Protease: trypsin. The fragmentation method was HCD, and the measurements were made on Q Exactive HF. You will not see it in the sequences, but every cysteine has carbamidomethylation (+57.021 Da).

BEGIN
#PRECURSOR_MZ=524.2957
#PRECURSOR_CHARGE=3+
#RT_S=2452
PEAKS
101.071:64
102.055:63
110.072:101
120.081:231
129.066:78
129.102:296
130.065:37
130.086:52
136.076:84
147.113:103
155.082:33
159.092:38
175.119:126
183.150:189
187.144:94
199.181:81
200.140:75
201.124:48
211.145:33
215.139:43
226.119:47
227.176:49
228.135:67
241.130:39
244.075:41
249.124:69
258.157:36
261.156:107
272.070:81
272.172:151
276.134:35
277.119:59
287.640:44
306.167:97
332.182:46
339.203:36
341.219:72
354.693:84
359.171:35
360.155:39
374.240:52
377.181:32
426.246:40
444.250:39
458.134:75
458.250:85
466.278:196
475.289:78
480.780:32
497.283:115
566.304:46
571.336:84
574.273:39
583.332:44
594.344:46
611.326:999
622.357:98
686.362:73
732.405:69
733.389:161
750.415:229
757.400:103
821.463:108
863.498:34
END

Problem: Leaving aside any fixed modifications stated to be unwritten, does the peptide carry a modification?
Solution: No, nothing to report.

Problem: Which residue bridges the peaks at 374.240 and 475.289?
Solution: Between the peaks lies a gap of 101.049, matching threonine (T), for which the residue mass is 101.048.

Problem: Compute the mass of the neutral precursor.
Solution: From (m/z − 1.00728) × 3 we get 1569.865 Da.

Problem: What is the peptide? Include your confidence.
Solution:
1) TRPAANPIQFTLNK	99%

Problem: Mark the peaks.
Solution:
611.33 b6+
129.10 y1-H2O+
120.08 imm F
750.42 y6+
183.15 int PI-CO
733.39 y6-NH3+
497.28 b5+
821.46 b8+
261.16 y2+
147.11 y1+
622.36 y5+
306.17 b6++
187.14 int TL-CO
354.69 b7++
475.29 y4+
200.14 int LN-CO
732.41 y6-H2O+
249.12 int FT
228.14 int LN
101.07 imm Q
374.24 y3+
130.09 y1-NH3+
583.33 a6+
215.14 int TL
426.25 b4+
241.13 b2-NH3+
339.20 int PIQ
258.16 b2+
276.13 int QF
359.17 int QFT-H2O
863.50 y7+
211.15 int PI
480.78 y8++
377.18 int QFT

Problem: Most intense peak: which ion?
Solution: The peak at m/z 611.326 comes from b6+, that is, the first 6 residues (TRPAAN), charge 1+.

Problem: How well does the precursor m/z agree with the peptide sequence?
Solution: The error is +1.6 ppm relative to the theoretical m/z of 524.2949.

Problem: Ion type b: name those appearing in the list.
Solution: b2, b4, b5, b6, b7 and b8.